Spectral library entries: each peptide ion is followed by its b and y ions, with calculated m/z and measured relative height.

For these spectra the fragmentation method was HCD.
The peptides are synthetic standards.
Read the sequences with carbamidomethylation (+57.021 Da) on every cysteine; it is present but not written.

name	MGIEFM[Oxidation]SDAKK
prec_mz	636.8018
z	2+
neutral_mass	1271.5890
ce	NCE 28
ProductMz   rel_int Annotation
  147.113        29        y1
  189.069        46        b2
  275.208        10        y2
  302.153        33        b3
  346.245        20        y3
  421.707         7      y7++
  431.196        27        b4
  461.272         5        y4
  486.229        19      y8++
  542.771        46      y9++
  548.304        23        y5
  571.282        67     y10++
  578.264         5        b5
  695.339        34        y6
  725.300         4        b6
  842.408        76        y7
  927.359         7        b8
  971.450       100        y8
  998.396         4        b9
 1084.534        12        y9
 1126.491         6       b10
 1141.556        35       y10

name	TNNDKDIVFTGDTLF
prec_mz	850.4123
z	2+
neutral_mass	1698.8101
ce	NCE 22
ProductMz   rel_int Annotation
  166.086         3        y1
  216.098         3        b2
  279.170        21        y2
  380.218         5        y3
  445.168         3        b4
  495.245         2        y4
  524.259         2      b9++
  552.266        10        y5
  573.263         2        b5
  574.783         7     b10++
  603.293         3     b11++
  653.314        26        y6
  660.807        16     b12++
  688.290         5        b6
  711.331       100     b13++
  767.873        32     b14++
  800.383        41        y7
  801.374        35        b7
  899.451        12        y8
  900.442        65        b8
 1047.510        39        b9
 1148.558        21       b10
 1205.580         3       b11
 1255.657         2       y11
 1320.607         7       b12
 1421.654         9       b13

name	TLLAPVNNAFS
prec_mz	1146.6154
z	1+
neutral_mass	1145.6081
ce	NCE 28
ProductMz   rel_int Annotation
  215.139         8        b2
  328.223        19        b3
  399.260        14        b4
  496.313         4        b5
  552.241         5        y5
  595.381         7        b6
  709.424         3        b7
  748.362       100        y7
  819.400        27        y8
  823.467         8        b8
  894.504        12        b9
  932.484         5        y9
 1041.573         4       b10

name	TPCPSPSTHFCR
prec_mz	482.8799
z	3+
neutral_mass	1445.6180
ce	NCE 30
ProductMz   rel_int Annotation
  175.119         6        y1
  199.108        11        b2
  310.142        15      y4++
  335.150         7        y2
  359.138         7        b3
  360.666         6      y5++
  404.182         6      y6++
  452.708       100      y7++
  482.218        32        y3
  483.211        16      b9++
  496.224        39      y8++
  543.223         5        b5
  544.751        94      y9++
  619.277        21        y4
  624.766        40     y10++
  673.292         3     y11++
  720.325        12        y5
  727.308         2        b7
  807.357        12        y6
  904.409        46        y7
  991.441        14        y8
 1088.494         9        y9

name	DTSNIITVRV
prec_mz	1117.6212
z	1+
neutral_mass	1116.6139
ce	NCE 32
ProductMz   rel_int Annotation
  217.082         4        b2
  274.187         5        y2
  373.256         6        y3
  418.157        22        b4
  474.303         6        y4
  531.241        41        b5
  644.325        11        b6
  700.472         6        y6
  745.373         7        b7
  814.515         2        y7
  844.441         2        b8
  901.547         6        y8
 1000.542        18        b9
 1002.594       100        y9

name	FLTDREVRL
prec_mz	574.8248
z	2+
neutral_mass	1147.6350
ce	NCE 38
ProductMz   rel_int Annotation
  132.102        10        y1
  261.160        48        b2
  288.203        12        y2
  336.711       100      y5++
  362.207         4        b3
  387.271        75        y3
  394.225         6      y6++
  444.749        23      y7++
  501.291        15      y8++
  509.277        46      b8++
  516.314        17        y4
  633.336        29        b5
  672.415         4        y5
  762.378        79        b6
  861.446        27        b7
  888.490         8        y7

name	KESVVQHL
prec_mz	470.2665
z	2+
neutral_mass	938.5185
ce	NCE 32
ProductMz   rel_int Annotation
  132.102        28        y1
  258.145         9        b2
  269.161       100        y2
  397.219        23        y3
  496.288        14        y4
  543.314        14        b5
  671.372        25        b6
  682.388        45        y6
  811.431        40        y7